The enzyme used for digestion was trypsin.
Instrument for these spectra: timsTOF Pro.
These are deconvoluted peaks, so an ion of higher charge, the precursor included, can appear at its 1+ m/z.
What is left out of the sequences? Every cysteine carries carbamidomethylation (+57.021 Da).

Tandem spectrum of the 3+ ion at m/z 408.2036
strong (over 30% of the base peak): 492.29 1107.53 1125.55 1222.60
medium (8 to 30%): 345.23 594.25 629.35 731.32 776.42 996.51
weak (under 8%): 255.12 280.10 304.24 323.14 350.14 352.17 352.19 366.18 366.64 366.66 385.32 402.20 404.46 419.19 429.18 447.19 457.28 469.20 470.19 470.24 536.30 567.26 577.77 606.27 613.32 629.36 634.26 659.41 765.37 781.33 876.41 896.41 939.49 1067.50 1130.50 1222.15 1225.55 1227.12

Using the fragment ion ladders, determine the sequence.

The precursor sits at m/z 408.2036 with charge 3+, so the neutral mass is 1221.589 Da.

With water plus a proton (19.018) as the starting point, the y ladder from the C-terminus reads:
y? 345.23: +326.21 = unidentified residues
y? 492.29: +147.06 = F
y? 629.35: +137.06 = H
y? 776.42: +147.07 = F
y? 939.49: +163.07 = Y
y? 996.51: +57.02 = G
y? 1125.55: +129.04 = E
The gap from the last y ion to the whole peptide (MH+) is 97.05, which corresponds to P

The b series is read from the N-terminus and starts from a proton (1.007):
b? 447.19: +446.18 = unidentified residues
b? 594.25: +147.06 = F
b? 731.32: +137.07 = H

So far the sequence reads PEGYFHF[gap 326.21], with masses in place of the unread parts.

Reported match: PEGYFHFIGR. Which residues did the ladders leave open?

The gap of 326.21 is IGR, calculated 326.207.
Whole peptide: calculated 1221.593 Da, measured 1221.589.

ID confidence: very strong
Marked peaks:
| m/z | ion |
|---|---|
| 345.23 | y3 |
| 350.14 | int EGY |
| 402.20 | prec-H2O^3+ |
| 429.18 | b4-H2O |
| 447.19 | b4 |
| 470.24 | y7^2+ |
| 492.29 | y4 |
| 594.25 | b5 |
| 629.35 | y5 |
| 731.32 | b6 |
| 776.42 | y6 |
| 939.49 | y7 |
| 996.51 | y8 |
| 1107.53 | y9-H2O |
| 1125.55 | y9 |
| 1222.60 | prec |